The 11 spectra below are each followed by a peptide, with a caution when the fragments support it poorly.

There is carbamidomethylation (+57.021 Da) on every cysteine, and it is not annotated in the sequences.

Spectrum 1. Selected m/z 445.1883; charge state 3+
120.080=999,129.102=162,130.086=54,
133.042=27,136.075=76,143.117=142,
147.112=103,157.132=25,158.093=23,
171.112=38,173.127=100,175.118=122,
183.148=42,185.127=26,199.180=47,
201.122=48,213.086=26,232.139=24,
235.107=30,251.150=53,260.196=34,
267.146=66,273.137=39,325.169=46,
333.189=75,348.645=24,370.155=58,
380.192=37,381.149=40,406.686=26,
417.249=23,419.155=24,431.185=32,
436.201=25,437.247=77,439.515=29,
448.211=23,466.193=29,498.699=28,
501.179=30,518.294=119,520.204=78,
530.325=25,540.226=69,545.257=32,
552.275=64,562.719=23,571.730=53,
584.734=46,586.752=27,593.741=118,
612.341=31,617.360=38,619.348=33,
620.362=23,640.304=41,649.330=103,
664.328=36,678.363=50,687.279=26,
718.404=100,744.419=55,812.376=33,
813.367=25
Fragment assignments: 175.12 is y1 +R, 232.14 is y2 +G, 333.19 is y3 +T, 448.21 is y4 +D, 545.26 is y5 +P, 273.14 is y5²⁺, 520.20 is y10²⁺, 593.74 is y11²⁺ +F, 158.09 is y1-NH3, 431.19 is y4-NH3, 419.16 is y8-NH3²⁺, 584.73 is y11-H2O²⁺, 267.15 is a2, 439.52 is prec-NH3³⁺, 213.09 is int PD, 120.08 is imm. F
ID: FFANDGVPDTGR with a calcium ion in place of two protons (+37.947 Da) (unlocalised) [good, 90%]
Source protein: DNA replication licensing factor mcm-5 (mcm-5, Q21902)
Position in protein: 15-26
Precursor neutral mass: 1332.543 Da

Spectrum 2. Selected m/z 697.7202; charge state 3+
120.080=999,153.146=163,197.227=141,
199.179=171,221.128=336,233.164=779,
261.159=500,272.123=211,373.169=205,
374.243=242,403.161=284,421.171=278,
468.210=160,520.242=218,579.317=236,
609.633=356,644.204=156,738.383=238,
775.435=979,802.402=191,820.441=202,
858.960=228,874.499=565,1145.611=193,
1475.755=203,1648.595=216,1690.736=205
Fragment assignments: 820.44 is y7, 1475.76 is y13, 738.38 is y13²⁺, 858.96 is y15²⁺ +LQ, 261.16 is b2 +FL, 374.24 is b3 +I, 233.16 is a2, 120.08 is imm. F
ID: FLILQGEVEQIAMM(ox)KPVK with an M+1 precursor [tentative, 55%] / FLILQGEVEQIAM(ox)MKPVK with an M+1 precursor [speculative, 35%]
Source protein: Structural maintenance of chromosomes protein 4 (smc-4, Q20060)
Position in protein: 231-248
Precursor neutral mass: 2090.139 Da (M+1 peak)

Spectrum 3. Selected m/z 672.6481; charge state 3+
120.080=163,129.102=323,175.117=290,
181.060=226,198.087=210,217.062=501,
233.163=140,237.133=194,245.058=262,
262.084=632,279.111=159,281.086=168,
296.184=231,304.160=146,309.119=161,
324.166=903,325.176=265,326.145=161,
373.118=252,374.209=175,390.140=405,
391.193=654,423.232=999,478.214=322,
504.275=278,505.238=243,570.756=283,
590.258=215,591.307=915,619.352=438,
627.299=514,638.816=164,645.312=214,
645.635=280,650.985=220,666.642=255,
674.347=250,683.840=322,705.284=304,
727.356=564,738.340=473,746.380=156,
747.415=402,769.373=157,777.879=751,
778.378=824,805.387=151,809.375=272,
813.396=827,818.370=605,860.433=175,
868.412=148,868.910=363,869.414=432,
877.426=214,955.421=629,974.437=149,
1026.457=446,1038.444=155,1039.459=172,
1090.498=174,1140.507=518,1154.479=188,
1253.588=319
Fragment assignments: 590.26 is y5, 705.28 is y6 +D, 818.37 is y7 +L, 955.42 is y8 +H, 478.21 is y8²⁺, 1026.46 is y9 +A, 1140.51 is y10 +N, 570.76 is y10²⁺, 1253.59 is y11 +L, 627.30 is y11²⁺, 683.84 is y12²⁺ +L, 727.36 is y13²⁺ +S, 813.40 is y15²⁺ +AT, 877.43 is y16²⁺ +Q, 262.08 is b2 +M(ox)N, 390.14 is b3 +Q, 129.10 is y1-H2O, 769.37 is y14-NH3²⁺, 868.91 is y16-NH3²⁺, 198.09 is b2-CH4SO, 245.06 is b2-NH3, 326.15 is b3-CH4SO, 373.12 is b3-NH3, 666.64 is prec-NH3³⁺, 869.41 is y16-NH3²⁺ iso1
ID: M(ox)NQATSLLNAHLDECGPK with an M+1 precursor [firm, 99%]
PTMs: oxidation on M1
Matched intensity: 43%
Bond coverage: 11 of 17
Source protein: Kinesin heavy chain (unc-116, P34540)
Position in protein: 540-557
Precursor neutral mass: 2014.922 Da (M+1 peak)

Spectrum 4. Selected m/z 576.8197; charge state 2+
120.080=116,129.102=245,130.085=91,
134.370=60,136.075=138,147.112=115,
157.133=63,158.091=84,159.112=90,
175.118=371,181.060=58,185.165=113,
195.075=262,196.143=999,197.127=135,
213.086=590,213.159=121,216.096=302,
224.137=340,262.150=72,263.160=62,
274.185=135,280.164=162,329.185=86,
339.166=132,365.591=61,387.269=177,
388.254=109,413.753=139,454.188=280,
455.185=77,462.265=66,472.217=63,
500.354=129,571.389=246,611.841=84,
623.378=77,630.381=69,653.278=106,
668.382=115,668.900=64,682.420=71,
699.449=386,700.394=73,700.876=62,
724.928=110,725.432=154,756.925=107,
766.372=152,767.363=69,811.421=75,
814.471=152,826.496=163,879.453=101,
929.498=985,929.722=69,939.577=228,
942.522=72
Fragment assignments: nothing assigned
ID: unassigned
Precursor neutral mass: 1151.625 Da

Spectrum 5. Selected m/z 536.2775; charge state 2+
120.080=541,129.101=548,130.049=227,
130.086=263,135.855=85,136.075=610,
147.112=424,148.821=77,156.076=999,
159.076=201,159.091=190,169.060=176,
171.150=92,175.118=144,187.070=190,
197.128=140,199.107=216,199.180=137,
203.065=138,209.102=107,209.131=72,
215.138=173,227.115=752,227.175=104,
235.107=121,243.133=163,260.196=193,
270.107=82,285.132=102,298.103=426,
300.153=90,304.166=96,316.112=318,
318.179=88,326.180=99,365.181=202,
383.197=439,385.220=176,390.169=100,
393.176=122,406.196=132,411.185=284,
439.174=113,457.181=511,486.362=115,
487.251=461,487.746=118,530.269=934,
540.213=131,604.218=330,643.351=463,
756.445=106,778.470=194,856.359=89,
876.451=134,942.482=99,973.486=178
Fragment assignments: 156.08 is y1 +H, 227.12 is y2 +A, 326.18 is y3 +V, 383.20 is y4 +G, 530.27 is y5 +F, 643.35 is y6 +I, 187.07 is b2 +EG, 316.11 is b3 +E, 209.10 is y2-H2O, 169.06 is b2-H2O, 298.10 is b3-H2O, 411.19 is b4-H2O, 159.08 is a2, 199.18 is int LI-CO, 215.14 is int EL-CO, 227.18 is int LI, 243.13 is int EL, 300.15 is int GEL, 304.17 is int FGV, 318.18 is int IFG, 120.08 is imm. F
ID: EGELIFGVAH [firm, 99%]
PTMs: none
Matched intensity: 49%
Bond coverage: 8 of 9
Source protein: Small ribosomal subunit protein uS11 (rps-14, P48150)
Position in protein: 24-33
Precursor neutral mass: 1070.540 Da

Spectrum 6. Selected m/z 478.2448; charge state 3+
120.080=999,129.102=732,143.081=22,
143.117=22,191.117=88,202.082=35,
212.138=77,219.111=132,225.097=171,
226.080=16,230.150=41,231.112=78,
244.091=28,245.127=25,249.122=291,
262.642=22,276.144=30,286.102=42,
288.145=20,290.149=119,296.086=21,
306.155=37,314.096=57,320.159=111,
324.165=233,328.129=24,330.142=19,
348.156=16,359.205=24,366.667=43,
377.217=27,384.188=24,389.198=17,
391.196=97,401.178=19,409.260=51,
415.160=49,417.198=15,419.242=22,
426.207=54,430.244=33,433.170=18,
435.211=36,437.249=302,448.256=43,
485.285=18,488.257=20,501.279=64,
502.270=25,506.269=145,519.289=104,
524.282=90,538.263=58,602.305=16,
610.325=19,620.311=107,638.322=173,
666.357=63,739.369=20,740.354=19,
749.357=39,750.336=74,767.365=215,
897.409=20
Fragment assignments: 377.22 is y3 +VMK, 448.26 is y4 +A, 519.29 is y5 +A, 666.36 is y6 +F, 225.10 is b2 +HS, 324.17 is b3 +V, 437.25 is b4 +L, 524.28 is b5 +S, 262.64 is b5²⁺, 638.32 is b6 +N, 767.37 is b7 +E, 384.19 is b7²⁺, 129.10 is y1-H2O, 430.24 is y4-H2O, 502.27 is y5-NH3, 389.20 is y7-H2O²⁺, 306.16 is b3-H2O, 419.24 is b4-H2O, 506.27 is b5-H2O, 620.31 is b6-H2O, 749.36 is b7-H2O, 750.34 is b7-NH3, 897.41 is b8-NH3, 610.33 is a6, 739.37 is a7, 143.08 is int AA, 191.12 is int FA-CO, 202.08 is int SN, 219.11 is int FA, 226.08 is int NE-H2O, 244.09 is int NE, 290.15 is int FAA, 330.14 is int EFA-H2O, 348.16 is int EFA, 120.08 is imm. F
ID: HSVLSNEFAAVMK [fair, 75%] / other [speculative, 25%]
Precursor neutral mass: 1431.713 Da

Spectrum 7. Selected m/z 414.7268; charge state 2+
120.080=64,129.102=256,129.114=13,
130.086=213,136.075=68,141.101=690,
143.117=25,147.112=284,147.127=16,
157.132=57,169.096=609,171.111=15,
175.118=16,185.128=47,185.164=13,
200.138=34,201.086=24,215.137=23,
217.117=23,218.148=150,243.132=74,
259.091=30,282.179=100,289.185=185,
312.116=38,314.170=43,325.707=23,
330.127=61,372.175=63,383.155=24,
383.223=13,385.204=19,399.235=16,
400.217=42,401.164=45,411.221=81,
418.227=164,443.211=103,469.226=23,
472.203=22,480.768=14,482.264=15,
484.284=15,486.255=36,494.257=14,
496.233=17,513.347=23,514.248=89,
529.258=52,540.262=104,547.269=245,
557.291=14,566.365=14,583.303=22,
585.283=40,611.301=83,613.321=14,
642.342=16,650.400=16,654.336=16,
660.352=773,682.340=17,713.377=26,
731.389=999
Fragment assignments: 147.11 is y1 +K, 218.15 is y2 +A, 289.19 is y3 +A, 418.23 is y4 +E, 547.27 is y5 +E, 660.35 is y6 +L, 731.39 is y7 +A, 169.10 is b2 +PA, 282.18 is b3 +L, 411.22 is b4 +E, 540.26 is b5 +E, 611.30 is b6 +A, 682.34 is b7 +A, 129.10 is y1-H2O, 130.09 is y1-NH3, 200.14 is y2-H2O, 400.22 is y4-H2O, 529.26 is y5-H2O, 642.34 is y6-H2O, 713.38 is y7-H2O, 141.10 is a2, 583.30 is a6, 157.13 is int AL-CO, 185.13 is int AL, 201.09 is int EA, 215.14 is int LE-CO, 243.13 is int LE, 259.09 is int EE, 312.12 is int EEA-H2O, 314.17 is int ALE, 330.13 is int EEA, 372.18 is int LEE, 401.16 is int EEAA, 443.21 is int ALEE
ID: PALEEAAK [firm, 99%]
PTMs: none
Matched intensity: 89%
Bond coverage: 7 of 7
Source protein: DNA replication licensing factor mcm-5 (mcm-5, Q21902)
Position in protein: 97-104
Precursor neutral mass: 827.439 Da

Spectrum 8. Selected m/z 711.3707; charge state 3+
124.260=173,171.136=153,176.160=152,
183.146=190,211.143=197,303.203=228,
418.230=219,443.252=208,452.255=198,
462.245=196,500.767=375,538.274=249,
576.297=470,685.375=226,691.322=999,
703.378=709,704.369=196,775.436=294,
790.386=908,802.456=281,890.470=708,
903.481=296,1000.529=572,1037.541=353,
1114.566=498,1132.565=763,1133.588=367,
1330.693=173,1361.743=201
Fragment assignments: 303.20 is y3 +GVK, 418.23 is y4 +N(deam), 576.30 is y6 +GT, 691.32 is y7 +D, 790.39 is y8 +V, 903.48 is y9 +L, 1000.53 is y10 +P, 500.77 is y10²⁺, 1114.57 is y12 +GG, 462.25 is b4, 703.38 is b6 +LQ, 802.46 is b7 +V, 452.26 is b8²⁺ +T, 538.27 is b10²⁺ +DG, 1132.57 is b11 +G, 685.38 is b6-H2O, 443.25 is b8-H2O²⁺, 211.14 is int PL
ID: HPNLLQVTDGGPLVDGTN(deam)GVK [firm, 98%]
PTMs: deamidation on N18
Matched intensity: 72%
Bond coverage: 13 of 20
Source protein: Anamorsin homolog (T20B12.7, P41847)
Position in protein: 10-30
Precursor neutral mass: 2131.090 Da

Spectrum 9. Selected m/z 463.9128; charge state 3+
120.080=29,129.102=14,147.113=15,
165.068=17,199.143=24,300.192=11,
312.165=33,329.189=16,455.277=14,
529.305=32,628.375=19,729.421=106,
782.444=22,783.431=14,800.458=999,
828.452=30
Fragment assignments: nothing assigned
ID: none found
Precursor neutral mass: 1388.717 Da

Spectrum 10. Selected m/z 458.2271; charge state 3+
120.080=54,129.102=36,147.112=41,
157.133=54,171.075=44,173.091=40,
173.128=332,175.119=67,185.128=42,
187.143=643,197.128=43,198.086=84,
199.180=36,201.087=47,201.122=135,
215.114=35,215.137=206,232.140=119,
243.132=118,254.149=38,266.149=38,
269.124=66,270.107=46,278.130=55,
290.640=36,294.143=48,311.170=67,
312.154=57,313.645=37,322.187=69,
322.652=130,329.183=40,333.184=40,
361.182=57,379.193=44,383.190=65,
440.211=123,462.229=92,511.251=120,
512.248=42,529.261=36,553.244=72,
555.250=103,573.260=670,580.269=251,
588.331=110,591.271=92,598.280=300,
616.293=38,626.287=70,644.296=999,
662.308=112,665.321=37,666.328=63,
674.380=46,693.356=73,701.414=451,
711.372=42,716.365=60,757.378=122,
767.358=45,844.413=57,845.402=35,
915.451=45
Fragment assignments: nothing assigned
ID: unassigned
Precursor neutral mass: 1371.659 Da

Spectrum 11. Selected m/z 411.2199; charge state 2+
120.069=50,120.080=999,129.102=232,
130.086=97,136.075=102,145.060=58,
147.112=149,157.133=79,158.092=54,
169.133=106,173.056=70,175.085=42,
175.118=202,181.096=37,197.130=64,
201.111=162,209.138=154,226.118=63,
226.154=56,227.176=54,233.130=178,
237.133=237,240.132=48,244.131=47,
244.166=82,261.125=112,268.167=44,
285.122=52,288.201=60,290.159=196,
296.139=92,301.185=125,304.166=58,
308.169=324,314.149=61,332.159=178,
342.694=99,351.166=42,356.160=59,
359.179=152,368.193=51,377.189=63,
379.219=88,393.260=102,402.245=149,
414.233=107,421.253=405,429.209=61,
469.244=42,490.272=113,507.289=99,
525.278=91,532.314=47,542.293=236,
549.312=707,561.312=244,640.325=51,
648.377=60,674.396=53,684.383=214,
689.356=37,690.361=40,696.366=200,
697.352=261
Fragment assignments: 175.12 is y1 +R, 288.20 is y2 +I, 402.25 is y3 +N, 549.31 is y4 +F, 648.38 is y5 +V, 173.06 is b2 +DG, 158.09 is y1-NH3, 145.06 is a2, 244.13 is a3, 304.17 is int GVF, 120.08 is imm. F
ID: DGVFNIR with an M+1 precursor [firm, 99%]
PTMs: none
Matched intensity: 29%
Bond coverage: 5 of 6
Precursor neutral mass: 820.425 Da (M+1 peak)

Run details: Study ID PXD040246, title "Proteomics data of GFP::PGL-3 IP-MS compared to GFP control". Source species: Caenorhabditis elegans. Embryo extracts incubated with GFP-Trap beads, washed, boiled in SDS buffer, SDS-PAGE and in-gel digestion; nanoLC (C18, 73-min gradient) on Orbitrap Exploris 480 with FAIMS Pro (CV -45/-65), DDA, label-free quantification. Sample conditions: material: embryos; treatment: heat stress (26 °C); extract: GFP-Trap immunoprecipitation. Protease used: trypsin. MS instrument: Orbitrap Exploris 480 | fragmentation: HCD.